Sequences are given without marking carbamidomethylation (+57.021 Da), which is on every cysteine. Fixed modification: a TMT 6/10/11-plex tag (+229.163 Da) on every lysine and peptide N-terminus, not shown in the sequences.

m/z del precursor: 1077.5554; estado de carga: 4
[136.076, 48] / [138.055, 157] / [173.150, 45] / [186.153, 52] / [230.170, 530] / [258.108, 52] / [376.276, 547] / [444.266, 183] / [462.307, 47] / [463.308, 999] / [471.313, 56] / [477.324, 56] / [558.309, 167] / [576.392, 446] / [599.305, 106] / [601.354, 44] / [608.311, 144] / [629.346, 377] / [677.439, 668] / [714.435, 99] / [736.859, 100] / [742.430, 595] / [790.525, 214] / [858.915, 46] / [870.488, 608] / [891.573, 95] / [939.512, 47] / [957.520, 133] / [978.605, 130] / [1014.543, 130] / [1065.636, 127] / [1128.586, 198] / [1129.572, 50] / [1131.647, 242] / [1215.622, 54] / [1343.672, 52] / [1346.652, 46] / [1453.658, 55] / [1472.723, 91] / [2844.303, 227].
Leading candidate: VDNALQSGNSQESVTEQDSKDSTYSLSSTLTLSK
Confidence: confident
Other possibilities: none
Mods: only the fixed ones | Calculated mass: 4306.1908 Da | Precursor error: +0.4 ppm | Cleavages seen: 19 of 33 | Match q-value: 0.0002 | Measured neutral mass: 4306.192 Da
Labelled peaks:
m/z 376.28: y(1)
m/z 463.31: y(2)
m/z 576.39: y(3)
m/z 677.44: y(4)
m/z 790.53: y(5)
m/z 891.57: y(6)
m/z 978.61: y(7)
m/z 1065.64: y(8)
m/z 444.27: b(2)
m/z 558.31: b(3)
m/z 629.35: b(4)
m/z 742.43: b(5)
m/z 870.49: b(6)
m/z 957.52: b(7)
m/z 1014.54: b(8)
m/z 1128.59: b(9)
m/z 1215.62: b(10)
m/z 1343.67: b(11)
m/z 1472.72: b(12)
m/z 939.51: b(7)-H2O
m/z 601.35: a(4)
m/z 714.44: a(5)
m/z 258.11: QE internal
m/z 136.08: imm. Y
m/z 230.17: cleaved tag

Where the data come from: Sample species: Homo sapiens. Recorded for this sample: material: lung tissue; clinical group: never-smoker lung adenocarcinoma without EGFR or ALK alteration; extract: tryptic peptides, high-pH reversed-phase fraction, global proteome; fraction: 17. enzyme=trypsin. Instrument: Q Exactive, HCD.